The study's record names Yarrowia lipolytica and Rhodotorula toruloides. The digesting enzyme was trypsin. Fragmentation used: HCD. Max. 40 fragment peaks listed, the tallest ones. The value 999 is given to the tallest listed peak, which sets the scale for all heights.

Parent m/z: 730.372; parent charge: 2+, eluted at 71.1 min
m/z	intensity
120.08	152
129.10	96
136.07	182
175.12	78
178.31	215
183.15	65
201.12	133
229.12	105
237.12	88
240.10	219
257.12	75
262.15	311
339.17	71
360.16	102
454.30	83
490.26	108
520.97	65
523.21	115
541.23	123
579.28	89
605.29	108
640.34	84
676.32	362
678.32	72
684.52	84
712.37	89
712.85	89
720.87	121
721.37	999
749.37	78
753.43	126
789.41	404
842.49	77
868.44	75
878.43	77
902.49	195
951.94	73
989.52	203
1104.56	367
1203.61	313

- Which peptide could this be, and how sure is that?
  QQVDSLLADLDSR, 99%

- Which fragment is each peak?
  m/z 175.12: y(1)
m/z 201.12: SL internal
m/z 229.12: DL internal
m/z 240.10: b(2)-NH3
m/z 257.12: b(2)
m/z 262.15: y(2)
m/z 339.17: b(3)-NH3
m/z 490.26: y(4)
m/z 541.23: b(5)-NH3
m/z 605.29: y(5)
m/z 676.32: y(6)
m/z 721.37: precursor-H2O++
m/z 789.41: y(7)
m/z 902.49: y(8)
m/z 989.52: y(9)
m/z 1104.56: y(10)
m/z 1203.61: y(11)

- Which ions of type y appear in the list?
  y1, y2, y4, y5, y6, y7, y8, y9, y10 and y11.

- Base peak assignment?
  m/z 721.37 is labelled precursor-H2O++, which refers to the whole peptide after loss of water.